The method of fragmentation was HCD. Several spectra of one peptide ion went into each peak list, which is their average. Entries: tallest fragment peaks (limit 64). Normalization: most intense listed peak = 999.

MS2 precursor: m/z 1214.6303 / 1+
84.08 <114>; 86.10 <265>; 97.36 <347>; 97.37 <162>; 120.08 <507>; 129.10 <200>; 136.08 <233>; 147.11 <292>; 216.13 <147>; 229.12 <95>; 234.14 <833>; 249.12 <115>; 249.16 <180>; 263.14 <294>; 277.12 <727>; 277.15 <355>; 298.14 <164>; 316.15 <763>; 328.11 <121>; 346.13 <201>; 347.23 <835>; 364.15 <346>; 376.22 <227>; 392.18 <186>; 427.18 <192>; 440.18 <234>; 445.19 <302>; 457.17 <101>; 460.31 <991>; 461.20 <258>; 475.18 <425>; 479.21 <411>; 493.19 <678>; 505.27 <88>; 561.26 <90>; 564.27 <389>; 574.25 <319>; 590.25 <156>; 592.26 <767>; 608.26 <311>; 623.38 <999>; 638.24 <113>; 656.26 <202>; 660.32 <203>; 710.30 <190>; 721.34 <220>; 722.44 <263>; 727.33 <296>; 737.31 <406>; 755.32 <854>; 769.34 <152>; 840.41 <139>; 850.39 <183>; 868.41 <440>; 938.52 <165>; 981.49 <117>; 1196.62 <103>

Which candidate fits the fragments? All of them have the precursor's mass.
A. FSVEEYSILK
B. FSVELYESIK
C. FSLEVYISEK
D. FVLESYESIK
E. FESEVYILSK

E, sequence FESEVYILSK.

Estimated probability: 99%
Assigned peaks:
K-NH3 immonium: 84.08
L/I immonium: 86.10
F immonium: 120.08
y1-H2O: 129.10
Y immonium: 136.08
y1: 147.11
y2-H2O: 216.13
int(EV): 229.12
y2: 234.14
a2: 249.12
int(YI-CO): 249.16
int(VY): 263.14
b2: 277.12
int(YI): 277.15
int(SEV-H2O): 298.14
int(SEV): 316.15
y3: 347.23
b3: 364.15
int(VYI): 376.22
int(EVY): 392.18
int(ESEV): 445.19
y4: 460.31
int(SEVY): 479.21
b4: 493.19
int(EVYI): 505.27
a5: 564.27
b5-H2O: 574.25
b5: 592.26
y5: 623.38
y6: 722.44
a6: 727.33
b6-H2O: 737.31
b6: 755.32
a7: 840.41
b7-H2O: 850.39
b7: 868.41
y8: 938.52
b8: 981.49
p-H2O: 1196.62